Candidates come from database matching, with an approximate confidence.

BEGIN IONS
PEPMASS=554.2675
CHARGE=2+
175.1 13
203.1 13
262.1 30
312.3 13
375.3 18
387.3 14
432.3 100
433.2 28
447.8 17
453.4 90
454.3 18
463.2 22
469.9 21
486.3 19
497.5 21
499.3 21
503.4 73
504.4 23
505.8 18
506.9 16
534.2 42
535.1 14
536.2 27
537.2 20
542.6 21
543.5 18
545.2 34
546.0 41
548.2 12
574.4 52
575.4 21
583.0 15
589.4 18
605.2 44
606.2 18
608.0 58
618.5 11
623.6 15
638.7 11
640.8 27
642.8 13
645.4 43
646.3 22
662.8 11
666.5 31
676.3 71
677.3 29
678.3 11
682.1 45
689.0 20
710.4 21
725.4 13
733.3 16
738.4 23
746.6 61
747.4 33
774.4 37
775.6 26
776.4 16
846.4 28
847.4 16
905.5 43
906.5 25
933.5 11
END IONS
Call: AMMEAAAGLSR
How sure: 0.99
Other possibilities: none
Mods: none
Molecular formula: C44H78N14O15S2
Matched intensity: 56%
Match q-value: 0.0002
Protein's organism: Chlamydomonas reinhardtii
Precursor neutral mass: 1106.520 Da
Order taken from the database: A1-M2
Matched peaks:
- 175.1: y1 or a2
- 203.1: b2
- 262.1: y2
- 375.3: y3
- 432.3: y4
- 433.2: y4 M+1
- 453.4: y9^2
- 463.2: b4
- 486.3: y5-NH3
- 503.4: y5
- 504.4: y5 M+1
- 534.2: b5
- 535.1: b5 M+1
- 545.2: p-H2O^2
- 574.4: y6
- 575.4: y6 M+1
- 605.2: b6
- 606.2: b6 M+1
- 645.4: y7
- 646.3: y7 M+1
- 676.3: b7
- 677.3: b7 M+1
- 733.3: b8
- 774.4: y8
- 846.4: b9
- 847.4: b9 M+1
- 905.5: y9
- 906.5: y9 M+1
- 933.5: b10

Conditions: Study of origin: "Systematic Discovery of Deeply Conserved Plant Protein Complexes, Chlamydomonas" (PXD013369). Species: Chlamydomonas reinhardtii. Recorded for this sample: run type: fraction series; strain: UTEX 2337 (cell wall-less); material: whole cells; extract: nuclear extract (CelLytic PN kit); method: size exclusion fractionation (BioSep-SEC-s4000), Orbitrap Fusion; fraction: 27. The enzyme used for digestion was trypsin. Fragment masses are of low resolution, good to about 0.5 m/z.